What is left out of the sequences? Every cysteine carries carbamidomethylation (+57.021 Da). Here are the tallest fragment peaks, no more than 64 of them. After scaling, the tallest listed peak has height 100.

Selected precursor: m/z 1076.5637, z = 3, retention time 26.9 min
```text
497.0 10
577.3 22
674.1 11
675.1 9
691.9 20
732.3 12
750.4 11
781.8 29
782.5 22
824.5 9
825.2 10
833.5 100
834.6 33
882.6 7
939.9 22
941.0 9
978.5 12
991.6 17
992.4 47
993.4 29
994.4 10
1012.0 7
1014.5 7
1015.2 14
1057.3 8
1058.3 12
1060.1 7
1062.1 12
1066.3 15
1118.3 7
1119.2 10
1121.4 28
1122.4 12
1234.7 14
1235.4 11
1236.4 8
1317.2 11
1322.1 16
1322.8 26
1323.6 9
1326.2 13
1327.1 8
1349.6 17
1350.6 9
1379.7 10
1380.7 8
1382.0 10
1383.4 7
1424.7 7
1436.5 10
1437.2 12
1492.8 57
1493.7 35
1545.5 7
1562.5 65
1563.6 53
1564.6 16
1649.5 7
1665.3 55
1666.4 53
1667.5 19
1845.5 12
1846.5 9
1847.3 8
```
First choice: SVAVLDPVKLVLDNVPADFNEPCSAPVHPK
How sure: 99%
Competing matches: nothing close
Modified residues: only the fixed ones
Molecular formula: C145H231N37O44S
Calculated monoisotopic mass: 3226.6696 Da
Matched intensity: 45%
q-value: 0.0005
From protein: Glutamine--tRNA ligase (glnS, B2U846)
Residues: 365-394
Precursor neutral mass: 3226.669 Da
Order not shown by the fragments: S1-V2, A3-V4, P7-L12, P16-D18, P22-A25, P26-V27, P29-K30
Matched peaks: y5 = 577.3; y12++ = 691.9; b14++ = 732.3; b15++ = 781.8; y15-H2O++ = 824.5; y15++ = 833.5; y16++ = 882.6; y17++ = 939.9; y9 = 992.4; y9 13C = 993.4; y28+++ = 1014.5; b21++ = 1118.3; y10 = 1121.4; y10 13C = 1122.4; b12 = 1234.7; y11 = 1235.4; y11 13C = 1236.4; b25-H2O++ = 1317.2; y24++ = 1322.1; b25++ = 1326.2; b13 = 1349.6; b13 13C = 1350.6; y25++ = 1379.7; b27++ = 1424.7; y26++ = 1436.5; b28++ = 1492.8

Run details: Protein digestion was performed with trypsin. Spectrometer: LTQ Orbitrap. Fragment masses are of low resolution, good to about 0.5 m/z.